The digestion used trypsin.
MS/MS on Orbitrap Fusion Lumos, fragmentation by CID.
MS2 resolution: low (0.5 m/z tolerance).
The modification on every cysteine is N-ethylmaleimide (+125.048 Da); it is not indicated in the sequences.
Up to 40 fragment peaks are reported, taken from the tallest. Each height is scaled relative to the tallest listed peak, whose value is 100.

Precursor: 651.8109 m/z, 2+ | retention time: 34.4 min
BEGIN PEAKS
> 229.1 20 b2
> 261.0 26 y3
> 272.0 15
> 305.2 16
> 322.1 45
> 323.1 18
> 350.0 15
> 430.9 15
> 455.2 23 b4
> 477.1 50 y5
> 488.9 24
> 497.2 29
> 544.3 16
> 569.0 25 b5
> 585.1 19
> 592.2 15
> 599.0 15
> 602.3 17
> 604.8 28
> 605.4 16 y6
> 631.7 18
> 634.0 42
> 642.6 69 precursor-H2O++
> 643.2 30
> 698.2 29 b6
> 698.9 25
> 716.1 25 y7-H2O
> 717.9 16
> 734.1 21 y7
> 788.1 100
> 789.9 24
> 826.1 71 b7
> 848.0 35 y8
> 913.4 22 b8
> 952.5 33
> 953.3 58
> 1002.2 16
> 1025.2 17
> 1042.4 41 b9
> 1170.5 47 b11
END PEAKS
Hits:
1. VEILNEQSEGAN (confidence 99%)
Theoretical neutral mass: 1301.6099 Da
Bond coverage: 8 of 11
Observed mass: 1301.607 Da